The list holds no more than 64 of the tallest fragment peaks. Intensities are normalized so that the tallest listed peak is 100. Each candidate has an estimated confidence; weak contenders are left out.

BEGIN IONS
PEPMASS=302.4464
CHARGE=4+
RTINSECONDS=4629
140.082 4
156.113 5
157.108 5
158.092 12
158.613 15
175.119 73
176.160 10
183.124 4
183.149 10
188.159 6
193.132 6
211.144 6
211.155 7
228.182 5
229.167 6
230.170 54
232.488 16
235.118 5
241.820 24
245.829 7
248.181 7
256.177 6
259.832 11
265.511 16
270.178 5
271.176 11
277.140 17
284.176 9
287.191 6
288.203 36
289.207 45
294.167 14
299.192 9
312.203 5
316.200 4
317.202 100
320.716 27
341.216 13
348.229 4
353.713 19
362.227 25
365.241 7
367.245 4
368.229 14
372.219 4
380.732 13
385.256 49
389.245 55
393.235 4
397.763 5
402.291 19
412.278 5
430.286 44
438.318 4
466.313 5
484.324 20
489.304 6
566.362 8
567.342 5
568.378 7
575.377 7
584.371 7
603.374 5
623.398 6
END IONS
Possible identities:
1. (+229.16)-SLHRVPLR | 0.99
Modified residues: a TMT 6/10/11-plex tag on the N-terminus; Theoretical neutral mass: 1205.7560 Da; Precursor mass error: +0.4 ppm; Matched intensity: 77%; Cleavages seen: 7 of 7; Organism: Homo sapiens; Precursor neutral mass: 1205.756 Da; Order taken from the database: none
Identified fragments:
| m/z | ion |
|---|---|
| 157.11 | y1-H2O |
| 158.09 | y1-NH3 |
| 175.12 | y1 |
| 183.15 | PL-CO internal |
| 193.13 | y3 2+ |
| 211.14 | PL internal |
| 228.18 | RV-CO internal |
| 230.17 | cleaved tag |
| 241.82 | b4 3+ |
| 256.18 | RV internal |
| 259.83 | y6 3+ |
| 271.18 | y2-NH3 |
| 284.18 | b3 2+ |
| 288.20 | y2 |
| 289.21 | a1 |
| 294.17 | HR internal |
| 312.20 | y5-NH3 2+ |
| 317.20 | b1 |
| 320.72 | y5 2+ |
| 353.71 | b4-NH3 2+ |
| 362.23 | b4 2+ |
| 367.25 | y3-H2O |
| 368.23 | y3-NH3 |
| 380.73 | y6-NH3 2+ |
| 385.26 | y3 |
| 389.25 | y6 2+ |
| 393.24 | HRV internal |
| 402.29 | a2 |
| 412.28 | b2-H2O |
| 430.29 | b2 |
| 466.31 | y4-H2O |
| 484.32 | y4 |
| 567.34 | b3 |
| 623.40 | y5-NH3 |

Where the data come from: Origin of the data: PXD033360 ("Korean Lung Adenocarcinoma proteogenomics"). Sample species: Homo sapiens. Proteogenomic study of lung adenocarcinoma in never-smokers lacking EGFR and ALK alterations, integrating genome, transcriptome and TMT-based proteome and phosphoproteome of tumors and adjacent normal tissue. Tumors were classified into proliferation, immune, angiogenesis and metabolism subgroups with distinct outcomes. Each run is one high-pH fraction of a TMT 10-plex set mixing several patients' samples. Digested with trypsin. The fragmentation method was HCD, and the measurements were made on Q Exactive.